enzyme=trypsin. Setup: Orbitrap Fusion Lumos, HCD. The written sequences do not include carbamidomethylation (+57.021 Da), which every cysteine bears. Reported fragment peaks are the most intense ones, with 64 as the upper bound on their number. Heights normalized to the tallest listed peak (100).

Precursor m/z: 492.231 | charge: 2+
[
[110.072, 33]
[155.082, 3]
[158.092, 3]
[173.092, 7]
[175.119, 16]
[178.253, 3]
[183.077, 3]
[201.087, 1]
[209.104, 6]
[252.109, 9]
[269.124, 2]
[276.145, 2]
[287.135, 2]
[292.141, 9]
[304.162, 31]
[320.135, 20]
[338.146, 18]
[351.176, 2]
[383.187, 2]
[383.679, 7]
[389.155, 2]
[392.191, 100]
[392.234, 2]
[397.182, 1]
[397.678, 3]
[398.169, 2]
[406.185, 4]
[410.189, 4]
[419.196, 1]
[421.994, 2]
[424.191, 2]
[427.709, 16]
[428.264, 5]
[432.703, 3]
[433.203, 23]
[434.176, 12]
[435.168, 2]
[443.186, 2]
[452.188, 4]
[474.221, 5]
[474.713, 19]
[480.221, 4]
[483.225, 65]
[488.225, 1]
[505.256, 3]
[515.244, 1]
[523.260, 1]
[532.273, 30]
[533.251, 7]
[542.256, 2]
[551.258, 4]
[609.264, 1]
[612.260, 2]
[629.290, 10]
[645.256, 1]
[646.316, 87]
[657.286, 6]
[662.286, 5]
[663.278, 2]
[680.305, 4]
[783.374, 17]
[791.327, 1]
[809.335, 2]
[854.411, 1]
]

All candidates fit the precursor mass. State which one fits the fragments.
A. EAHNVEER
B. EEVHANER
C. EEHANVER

Answer: A (EAHNVEER). b and y ions matched to peaks: 15 for A, 6 for B and 6 for C.

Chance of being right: 0.99
Assignments: y1 +R at 175.119 | y2 +E at 304.162 | y3 +E at 433.203 | y4 +V at 532.273 | y5 +N at 646.316 | y6 +H at 783.374 | y6++ at 392.191 | y7 +A at 854.411 | y7++ at 427.709 | b2 +EA at 201.087 | b3 +H at 338.146 | b4 +N at 452.188 | b5 +V at 551.258 | b6 +E at 680.305 | b7 +E at 809.335 | y1-NH3 at 158.092 | y2-NH3 at 287.135 | y4-NH3 at 515.244 | y5-NH3 at 629.290 | y6-H2O++ at 383.187 | y6-NH3++ at 383.679 | y7-NH3++ at 419.196 | b2-H2O at 183.077 | b3-H2O at 320.135 | b4-H2O at 434.176 | b5-H2O at 533.251 | b6-H2O at 662.286 | b6-NH3 at 663.278 | b7-H2O at 791.327 | a2 at 173.092 | a4 at 424.191 | a5 at 523.260 | parent-H2O++ at 483.225 | int. AH at 209.104 | int. HN at 252.109 | int. HNV at 351.176 | int. HNVE at 480.221 | immonium H at 110.072